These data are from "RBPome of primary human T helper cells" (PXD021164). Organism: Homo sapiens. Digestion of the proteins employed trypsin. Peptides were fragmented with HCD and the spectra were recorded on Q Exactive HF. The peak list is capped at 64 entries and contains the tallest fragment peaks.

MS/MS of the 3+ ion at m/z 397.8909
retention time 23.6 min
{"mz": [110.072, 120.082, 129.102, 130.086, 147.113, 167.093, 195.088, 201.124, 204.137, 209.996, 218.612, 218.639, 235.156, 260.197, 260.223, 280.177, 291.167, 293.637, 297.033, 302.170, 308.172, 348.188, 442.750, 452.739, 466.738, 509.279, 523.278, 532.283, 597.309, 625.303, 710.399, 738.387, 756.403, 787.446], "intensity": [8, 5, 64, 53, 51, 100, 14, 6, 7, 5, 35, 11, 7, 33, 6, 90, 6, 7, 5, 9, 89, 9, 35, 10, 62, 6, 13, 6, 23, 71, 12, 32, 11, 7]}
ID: (+57.02)-HIPANRGEIK (60%) / H(+57.02)IPANRGEIK (30%)
Localization is not certain.
Protein: La-related protein 1 (LARP1, Q6PKG0); Species: Homo sapiens
Marked peaks, taking the likeliest candidate: 110.072 is immonium H, 129.102 is y1-H2O, 130.086 is y1-NH3, 147.113 is y1, 167.093 is a1, 195.088 is b1, 260.197 is y2, 280.177 is a2, 308.172 is b2, 442.750 is y8(2+), 466.738 is b8(2+), 523.278 is b9(2+), 625.303 is int(PANRGE), 787.446 is y7